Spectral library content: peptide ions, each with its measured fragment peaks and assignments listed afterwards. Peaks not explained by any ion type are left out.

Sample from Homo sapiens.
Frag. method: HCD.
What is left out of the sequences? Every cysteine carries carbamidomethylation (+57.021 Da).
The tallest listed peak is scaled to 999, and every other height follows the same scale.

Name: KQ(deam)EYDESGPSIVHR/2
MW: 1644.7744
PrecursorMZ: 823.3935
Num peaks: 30
110.072 213 immonium H
136.076 304 immonium Y
175.119 647 y1
240.134 298 b2-H2O
258.145 106 b2
259.093 45 Q(deam)E internal
279.098 84 YD internal
312.178 317 y2
369.176 89 b3-H2O
387.186 148 b3
411.247 266 y3
665.276 195 b5
694.835 197 y12++
708.414 269 y6
750.347 118 y13-H2O++
759.342 186 y13++
765.436 382 y7
794.320 124 b6
814.392 846 precursor-H2O++
814.890 999 precursor-NH3++
852.469 511 y8
881.348 89 b7
981.509 460 y9
1096.545 365 y10
1259.607 362 y11
1334.598 78 b12
1388.651 408 y12
1471.646 92 b13
1472.650 103 b13 13C
1517.703 239 y13
Certainty: confident

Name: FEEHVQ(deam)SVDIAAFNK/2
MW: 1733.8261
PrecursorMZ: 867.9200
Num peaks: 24
110.072 749 immonium H
120.081 989 immonium F
129.103 999 y1-H2O
130.087 303 y1-NH3
147.113 577 y1
244.129 257 y2-NH3
261.156 731 y2
408.224 492 y3
479.264 400 y4
515.225 336 a4
543.221 741 b4
550.302 303 y5
642.287 529 b5
665.347 538 y12++
729.862 218 y13++
771.335 284 b6
858.912 265 precursor-H2O++
964.516 313 y9
1072.459 529 b9
1093.550 650 y10
1185.552 229 b10
1192.622 585 y11
1256.575 286 b11
1327.606 297 b12
Certainty: confident

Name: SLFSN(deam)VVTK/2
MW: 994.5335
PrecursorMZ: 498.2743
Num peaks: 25
120.081 585 immonium F
129.103 138 y1-H2O
130.086 61 y1-NH3
147.113 137 y1
173.129 999 a2
183.113 20 b2-H2O
187.107 21 N(deam)V-CO internal
201.124 406 b2
207.113 266 FS-CO internal
215.103 16 N(deam)V internal
215.139 35 y4-NH3++
230.149 19 y2-H2O
235.108 73 FS internal
248.161 113 y2
302.136 50 SN(deam)V internal
347.229 77 y3
348.192 14 b3
350.135 76 FSN(deam) internal
401.202 19 SN(deam)VV internal
446.301 16 y4
449.203 70 FSN(deam)V internal
561.325 60 y5
648.358 157 y6
777.418 19 y7-H2O
795.427 346 y7
Certainty: confident